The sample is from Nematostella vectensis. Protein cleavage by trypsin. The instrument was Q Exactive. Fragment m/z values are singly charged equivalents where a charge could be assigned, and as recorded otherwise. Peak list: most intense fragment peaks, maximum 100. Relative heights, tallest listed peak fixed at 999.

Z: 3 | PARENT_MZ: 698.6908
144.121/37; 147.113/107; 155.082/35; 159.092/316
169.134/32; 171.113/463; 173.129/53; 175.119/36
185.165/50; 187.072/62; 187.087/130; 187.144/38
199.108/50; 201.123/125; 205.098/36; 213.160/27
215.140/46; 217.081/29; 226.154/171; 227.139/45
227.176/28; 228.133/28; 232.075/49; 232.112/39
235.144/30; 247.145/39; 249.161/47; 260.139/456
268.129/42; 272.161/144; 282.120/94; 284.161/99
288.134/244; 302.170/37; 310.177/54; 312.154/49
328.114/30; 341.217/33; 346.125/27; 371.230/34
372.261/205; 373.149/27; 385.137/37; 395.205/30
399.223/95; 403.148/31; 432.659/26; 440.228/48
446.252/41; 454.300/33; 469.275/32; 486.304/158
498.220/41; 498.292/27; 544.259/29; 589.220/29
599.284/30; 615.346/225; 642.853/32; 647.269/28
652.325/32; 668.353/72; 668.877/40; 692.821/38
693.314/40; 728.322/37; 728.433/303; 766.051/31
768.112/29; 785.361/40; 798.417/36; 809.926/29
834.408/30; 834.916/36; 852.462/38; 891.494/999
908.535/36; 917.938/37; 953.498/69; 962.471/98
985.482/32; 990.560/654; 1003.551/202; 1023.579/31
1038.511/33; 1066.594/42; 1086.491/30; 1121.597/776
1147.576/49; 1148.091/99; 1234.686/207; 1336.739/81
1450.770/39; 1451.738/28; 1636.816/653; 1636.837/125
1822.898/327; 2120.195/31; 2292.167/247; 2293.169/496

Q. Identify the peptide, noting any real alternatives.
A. GITWGEDTLMVYLENPKK
Confidence: 99%

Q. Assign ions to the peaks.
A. 147.113 y1, 372.261 y3, 486.304 y4, 615.346 y5, 728.433 y6, 891.494 y7, 446.252 y7^2, 990.560 y8, 1121.597 y9, 1234.686 y10, 1450.770 y12, 1636.816 y14, 1822.898 y15, 962.471 y16^2, 171.113 b2, 272.161 b3, 469.275 y4-17, 235.144 y4-17^2, 440.228 b4-18, 1086.491 b10-18, 187.072 int GE, 187.144 int IT-28, 215.140 int IT, 217.081 int DT, 226.154 int PK, 260.139 int TW-28, 288.134 int TW, 328.114 int EDT-18, 346.125 int EDT, 373.149 int WGE, 403.148 int GEDT, 159.092 imm. W

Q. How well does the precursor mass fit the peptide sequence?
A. A theoretical m/z of 698.6907 puts the error at +0.1 ppm.

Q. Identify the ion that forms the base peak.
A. The ion observed at m/z 891.494 is y7. It represents the last 7 residues (YLENPKK), charge 1+.

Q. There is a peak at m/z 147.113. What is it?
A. The peak at m/z 147.113 is assigned to y1, which represents the last residue (K), charge 1+.

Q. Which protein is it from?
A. Cytochrome c domain-containing protein (NEMVEDRAFT_v1g164353, A7RZ03), residues 57 to 74.